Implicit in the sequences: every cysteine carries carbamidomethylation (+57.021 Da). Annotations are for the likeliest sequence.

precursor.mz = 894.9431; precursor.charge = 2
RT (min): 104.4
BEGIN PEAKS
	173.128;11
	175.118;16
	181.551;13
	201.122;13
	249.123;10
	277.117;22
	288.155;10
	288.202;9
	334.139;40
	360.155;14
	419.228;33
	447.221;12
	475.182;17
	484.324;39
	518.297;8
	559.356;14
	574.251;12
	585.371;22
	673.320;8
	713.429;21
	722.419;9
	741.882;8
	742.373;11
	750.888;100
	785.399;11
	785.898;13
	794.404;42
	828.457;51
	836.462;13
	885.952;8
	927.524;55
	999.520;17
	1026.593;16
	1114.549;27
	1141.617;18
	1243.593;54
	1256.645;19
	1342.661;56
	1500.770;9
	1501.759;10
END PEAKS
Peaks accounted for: y1+ 175.118 | y2+ 288.202 | y5+ 559.356 | y6+ 722.419 | y7+ 836.462 | y8+ 999.520 | y9+ 1114.549 | y10+ 1243.593 | y11+ 1342.661 | b2+ 277.117 | b3+ 334.139 | b4+ 447.221 | y4-H2O+ 484.324 | a2+ 249.123 | a4+ 419.228
First choice: FEGIVEDYNYGTLLR
Confidence in the match: 0.99
Monoisotopic mass: 1787.8730 Da
Bond coverage: 11 of 14
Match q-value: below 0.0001
Protein's organism: Mus musculus
Another precursor seems to contribute: SLSPFDDVVDQTPVIR, charge 2, m/z 894.46; its peaks: b2+ 201.122 | b3+ 288.155 | y5+ 585.371 | y6+ 713.429 | y7+ 828.457 | y8+ 927.524 | y9+ 1026.593 | y10+ 1141.617 | y11+ 1256.645 | y13+ 1500.770

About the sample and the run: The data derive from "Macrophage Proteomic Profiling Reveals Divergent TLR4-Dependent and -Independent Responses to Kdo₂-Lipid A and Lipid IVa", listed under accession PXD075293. Source species: Mus musculus. Urea lysis, TCEP reduction, iodoacetamide alkylation, overnight trypsin digestion, C18 ZipTip desalting; nano-LC C18 50 cm column, 190 min gradient, Orbitrap Fusion Eclipse, positive mode, data-dependent HCD, label-free. Sample conditions: strain: immortalized bone-marrow-derived macrophages (iBMDM); material: cells; genotype: wild type; treatment: Pam3CSK4 priming then transfected Kdo2-lipid A (double stimulation); time: 6 h priming then 24 h transfection. Protease used: trypsin. Tandem mass spectra were obtained by HCD.